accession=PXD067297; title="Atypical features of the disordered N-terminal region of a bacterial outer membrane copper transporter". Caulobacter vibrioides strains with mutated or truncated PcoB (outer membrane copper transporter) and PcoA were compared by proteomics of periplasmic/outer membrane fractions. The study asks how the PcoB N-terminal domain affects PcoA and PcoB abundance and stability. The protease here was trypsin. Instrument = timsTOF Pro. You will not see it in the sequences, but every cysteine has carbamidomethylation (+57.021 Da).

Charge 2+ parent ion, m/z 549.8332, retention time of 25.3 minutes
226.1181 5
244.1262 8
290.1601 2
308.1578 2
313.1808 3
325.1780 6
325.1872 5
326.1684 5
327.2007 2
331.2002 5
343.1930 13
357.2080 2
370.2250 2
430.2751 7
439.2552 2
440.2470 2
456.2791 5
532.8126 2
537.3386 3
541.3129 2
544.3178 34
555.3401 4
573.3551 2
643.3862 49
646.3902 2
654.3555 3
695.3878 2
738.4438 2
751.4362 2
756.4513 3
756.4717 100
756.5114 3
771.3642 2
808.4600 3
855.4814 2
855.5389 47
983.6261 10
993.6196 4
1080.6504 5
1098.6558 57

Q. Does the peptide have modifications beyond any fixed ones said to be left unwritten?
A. No reportable modification.

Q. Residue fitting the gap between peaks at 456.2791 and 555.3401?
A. The observed gap, 99.0610, agrees with the residue mass of valine (V), 99.0684.

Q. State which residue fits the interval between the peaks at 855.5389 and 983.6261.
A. Gap of 128.0872 observed, consistent with residue mass 128.0950 for lysine (K).

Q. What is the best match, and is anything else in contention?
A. DKVLVNVGVR 0.99

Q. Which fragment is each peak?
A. 226.1181 [b_2-H2O], 244.1262 [b_2], 325.1872 [b_3-H2O], 326.1684 [b_3-NH3], 327.2007 [int LVN], 343.1930 [b_3], 370.2250 [y_7-NH3²⁺], 430.2751 [y_4], 439.2552 [b_4-NH3], 456.2791 [b_4], 537.3386 [b_5-H2O], 541.3129 [p-NH3²⁺], 544.3178 [y_5], 555.3401 [b_5], 643.3862 [y_6], 751.4362 [b_7-NH3], 756.4717 [y_7], 808.4600 [b_8-NH3], 855.5389 [y_8], 983.6261 [y_9], 1098.6558 [p]